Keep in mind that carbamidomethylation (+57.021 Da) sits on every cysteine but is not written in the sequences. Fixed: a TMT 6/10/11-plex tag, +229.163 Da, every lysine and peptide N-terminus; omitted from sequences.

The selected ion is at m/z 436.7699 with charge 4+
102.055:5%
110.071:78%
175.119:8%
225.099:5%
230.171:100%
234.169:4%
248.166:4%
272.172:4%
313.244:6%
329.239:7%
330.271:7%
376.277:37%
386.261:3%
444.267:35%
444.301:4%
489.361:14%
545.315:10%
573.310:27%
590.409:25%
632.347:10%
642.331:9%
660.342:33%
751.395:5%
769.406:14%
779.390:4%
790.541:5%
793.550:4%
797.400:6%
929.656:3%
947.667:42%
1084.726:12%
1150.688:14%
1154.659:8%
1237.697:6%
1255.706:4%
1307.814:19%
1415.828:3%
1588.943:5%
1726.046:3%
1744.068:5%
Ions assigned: y1 +K = 376.277 | y2 +I = 489.361 | y3 +T = 590.409 | y4 +K = 947.667 | y5 +H = 1084.726 | y8 +DES = 1415.828 | b1 +V = 329.239 | b2 +D = 444.267 | b3 +E = 573.310 | b4 +S = 660.342 | b5 +H = 797.400 | b6 +K = 1154.659 | b7 +T = 1255.706 | y4-H2O = 929.656 | b4-H2O = 642.331 | b5-H2O = 779.390 | b7-H2O = 1237.697 | a3 = 545.315 | a4 = 632.347 | a5 = 769.406 | precursor = 1744.068 | internal SH = 225.099 | immonium E = 102.055 | immonium H = 110.071 | tag ion = 230.171
Peptide: VDESHKTIK
Probability correct: 99%
Mods: only the fixed ones; Mass error: +0.3 ppm; Matched intensity: 84%; Backbone bonds with an ion: 8 of 8; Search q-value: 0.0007; Protein: Kinectin (KTN1, Q86UP2); Organism: Homo sapiens; Measured neutral mass: 1743.050 Da; Residues the ladder does not order: none

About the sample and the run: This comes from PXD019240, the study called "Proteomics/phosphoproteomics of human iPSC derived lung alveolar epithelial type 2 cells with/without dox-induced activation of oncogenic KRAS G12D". The biological source of the sample is Homo sapiens. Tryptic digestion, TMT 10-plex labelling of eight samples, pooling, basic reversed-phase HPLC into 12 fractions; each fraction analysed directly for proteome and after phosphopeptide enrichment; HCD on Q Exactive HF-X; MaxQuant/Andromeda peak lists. Sample conditions: strain: iPSC line with NKX2-1 GFP and SFTPC tdTomato reporters; material: iPSC-derived alveolar epithelial type 2 cells; genotype: doxycycline-inducible KRAS G12D in AAVS1; extract: whole proteome; tmt mix: doxycycline vs vehicle. Proteins were subjected to digestion with trypsin. The instrument used was Q Exactive HF-X. Peaks come from MaxQuant's processed lists, in which most multiply charged fragments are given as 1+.